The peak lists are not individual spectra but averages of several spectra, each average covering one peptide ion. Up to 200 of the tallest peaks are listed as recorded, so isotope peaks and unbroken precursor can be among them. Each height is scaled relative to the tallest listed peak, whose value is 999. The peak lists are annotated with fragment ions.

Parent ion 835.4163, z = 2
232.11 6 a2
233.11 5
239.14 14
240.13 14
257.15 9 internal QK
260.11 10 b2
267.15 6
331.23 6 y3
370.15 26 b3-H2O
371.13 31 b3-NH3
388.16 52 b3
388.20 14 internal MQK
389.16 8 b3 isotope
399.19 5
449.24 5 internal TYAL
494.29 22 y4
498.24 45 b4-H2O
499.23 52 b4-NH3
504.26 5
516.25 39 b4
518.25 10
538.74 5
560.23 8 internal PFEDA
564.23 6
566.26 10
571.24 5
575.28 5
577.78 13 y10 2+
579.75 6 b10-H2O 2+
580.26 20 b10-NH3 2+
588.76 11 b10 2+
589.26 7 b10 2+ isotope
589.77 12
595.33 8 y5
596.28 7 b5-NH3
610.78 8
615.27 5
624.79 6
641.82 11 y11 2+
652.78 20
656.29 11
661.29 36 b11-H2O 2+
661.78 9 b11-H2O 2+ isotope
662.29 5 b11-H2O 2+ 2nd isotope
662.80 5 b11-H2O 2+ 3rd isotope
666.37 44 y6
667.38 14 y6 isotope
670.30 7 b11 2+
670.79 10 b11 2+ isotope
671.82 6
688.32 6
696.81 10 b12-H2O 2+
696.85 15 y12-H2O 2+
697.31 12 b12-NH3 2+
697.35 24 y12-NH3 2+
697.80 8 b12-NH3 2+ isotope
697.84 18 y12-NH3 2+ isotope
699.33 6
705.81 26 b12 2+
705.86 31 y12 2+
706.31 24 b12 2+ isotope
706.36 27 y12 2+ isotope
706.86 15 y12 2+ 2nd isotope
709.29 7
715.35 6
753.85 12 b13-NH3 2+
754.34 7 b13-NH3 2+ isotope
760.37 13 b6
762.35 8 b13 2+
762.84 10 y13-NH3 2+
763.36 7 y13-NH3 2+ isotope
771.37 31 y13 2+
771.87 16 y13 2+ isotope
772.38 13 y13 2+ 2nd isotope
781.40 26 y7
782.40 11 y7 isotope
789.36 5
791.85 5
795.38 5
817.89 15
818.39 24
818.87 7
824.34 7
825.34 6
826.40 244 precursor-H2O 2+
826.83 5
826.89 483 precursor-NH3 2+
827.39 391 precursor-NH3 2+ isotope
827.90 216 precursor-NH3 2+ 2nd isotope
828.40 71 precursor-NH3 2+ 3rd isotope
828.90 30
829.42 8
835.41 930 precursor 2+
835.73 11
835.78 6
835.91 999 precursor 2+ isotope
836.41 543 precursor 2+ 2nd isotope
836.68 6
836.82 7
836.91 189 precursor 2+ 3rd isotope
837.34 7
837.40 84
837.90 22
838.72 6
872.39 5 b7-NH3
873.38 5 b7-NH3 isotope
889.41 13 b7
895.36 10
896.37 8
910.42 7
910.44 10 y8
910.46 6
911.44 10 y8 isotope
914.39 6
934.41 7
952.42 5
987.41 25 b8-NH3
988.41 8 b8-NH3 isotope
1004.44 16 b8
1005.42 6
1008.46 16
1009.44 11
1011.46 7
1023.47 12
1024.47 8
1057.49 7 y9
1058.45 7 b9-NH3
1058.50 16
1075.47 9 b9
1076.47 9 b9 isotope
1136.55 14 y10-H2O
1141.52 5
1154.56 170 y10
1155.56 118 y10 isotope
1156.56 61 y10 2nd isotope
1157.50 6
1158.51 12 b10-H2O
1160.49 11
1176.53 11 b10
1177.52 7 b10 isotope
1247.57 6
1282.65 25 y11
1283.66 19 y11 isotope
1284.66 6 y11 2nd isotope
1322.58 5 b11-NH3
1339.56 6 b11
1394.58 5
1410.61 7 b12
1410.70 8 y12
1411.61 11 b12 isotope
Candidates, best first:
* QMQKPFEDATYALK (confidence 99%)
Chemical formula: C75H116N18O23S; Order not shown by the fragments: none

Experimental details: Sample: Zea mays. The experiment used CID for fragmentation.